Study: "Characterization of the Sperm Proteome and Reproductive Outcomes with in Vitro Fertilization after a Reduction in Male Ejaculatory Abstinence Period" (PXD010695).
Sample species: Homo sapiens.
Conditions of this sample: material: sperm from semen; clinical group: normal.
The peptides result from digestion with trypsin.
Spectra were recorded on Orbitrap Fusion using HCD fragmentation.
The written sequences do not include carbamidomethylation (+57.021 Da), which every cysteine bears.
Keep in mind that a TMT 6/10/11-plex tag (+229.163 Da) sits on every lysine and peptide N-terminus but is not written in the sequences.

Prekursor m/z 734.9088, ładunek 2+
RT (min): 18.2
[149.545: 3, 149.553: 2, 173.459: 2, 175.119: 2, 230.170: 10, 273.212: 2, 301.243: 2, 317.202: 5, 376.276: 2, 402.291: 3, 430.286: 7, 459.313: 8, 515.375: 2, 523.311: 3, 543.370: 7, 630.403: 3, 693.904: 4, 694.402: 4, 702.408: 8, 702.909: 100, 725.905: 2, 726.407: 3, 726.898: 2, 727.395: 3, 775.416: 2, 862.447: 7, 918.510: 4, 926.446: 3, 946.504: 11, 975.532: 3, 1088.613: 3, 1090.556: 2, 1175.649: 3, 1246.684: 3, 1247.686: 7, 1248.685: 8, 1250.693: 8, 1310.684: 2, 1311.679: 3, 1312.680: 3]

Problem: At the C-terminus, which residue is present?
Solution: Residue: lysine (K).

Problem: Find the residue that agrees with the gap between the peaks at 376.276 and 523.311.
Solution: The separation is 147.035, consistent with methionine (M) with oxidation at residue mass 147.035.

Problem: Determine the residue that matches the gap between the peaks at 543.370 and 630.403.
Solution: Peak-to-peak difference 87.033; matches serine (S), residue mass 87.032.

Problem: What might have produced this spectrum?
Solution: SLISSNDM[Oxidation]K, 0.99

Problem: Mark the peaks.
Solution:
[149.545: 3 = none, 149.553: 2 = none, 173.459: 2 = none, 175.119: 2 = none, 230.170: 10 = cleaved tag, 273.212: 2 = none, 301.243: 2 = none, 317.202: 5 = b1, 376.276: 2 = y1, 402.291: 3 = a2, 430.286: 7 = b2, 459.313: 8 = y2-CH4SO, 515.375: 2 = a3, 523.311: 3 = y2, 543.370: 7 = b3, 630.403: 3 = b4, 693.904: 4 = none, 694.402: 4 = none, 702.408: 8 = none, 702.909: 100 = p-CH4SO(2+), 725.905: 2 = p-H2O(2+), 726.407: 3 = p-H2O(2+) 13C, 726.898: 2 = none, 727.395: 3 = none, 775.416: 2 = y5-CH4SO, 862.447: 7 = y6-CH4SO, 918.510: 4 = a7, 926.446: 3 = y6, 946.504: 11 = b7, 975.532: 3 = y7-CH4SO, 1088.613: 3 = y8-CH4SO, 1090.556: 2 = none, 1175.649: 3 = none, 1246.684: 3 = none, 1247.686: 7 = none, 1248.685: 8 = none, 1250.693: 8 = none, 1310.684: 2 = none, 1311.679: 3 = none, 1312.680: 3 = none]

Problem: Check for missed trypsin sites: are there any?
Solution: Zero.

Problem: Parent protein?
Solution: Calicin (CCIN, Q13939), residues 55 to 63.